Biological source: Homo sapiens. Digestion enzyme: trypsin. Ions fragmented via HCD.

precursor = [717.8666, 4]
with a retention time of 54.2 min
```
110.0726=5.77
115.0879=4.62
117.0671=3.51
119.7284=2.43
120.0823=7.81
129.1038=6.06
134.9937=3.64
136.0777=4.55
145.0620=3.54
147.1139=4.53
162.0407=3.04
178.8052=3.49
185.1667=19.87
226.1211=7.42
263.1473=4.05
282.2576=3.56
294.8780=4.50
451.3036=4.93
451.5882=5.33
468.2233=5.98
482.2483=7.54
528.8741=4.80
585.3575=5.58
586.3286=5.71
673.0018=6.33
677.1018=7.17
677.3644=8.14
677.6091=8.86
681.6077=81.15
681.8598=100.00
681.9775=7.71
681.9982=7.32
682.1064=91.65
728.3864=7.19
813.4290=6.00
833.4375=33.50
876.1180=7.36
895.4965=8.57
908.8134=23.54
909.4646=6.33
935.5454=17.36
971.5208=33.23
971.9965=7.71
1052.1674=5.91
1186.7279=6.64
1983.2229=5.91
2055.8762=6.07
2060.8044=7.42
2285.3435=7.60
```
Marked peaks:
147.1139 → y1 +K
482.2483 → y4 +GFM
935.5454 → y8
145.0620 → b2 +GS
129.1038 → y1-18
117.0671 → a2
110.0726 → H immonium
120.0823 → F immonium
Interpretation: GSPQSVQEHEVTSQ(+0.98)TSHLNLLLGFMK (confidence 0.25); alternatively GSPQSVQEHEVTSQTSHLNLLLGFMK at M+1 (confidence 0.15); alternatively GSPQSVQ(+0.98)EHEVTSQTSHLNLLLGFMK (confidence 0.10); alternatively GSPQ(+0.98)SVQEHEVTSQTSHLNLLLGFMK (confidence 0.10)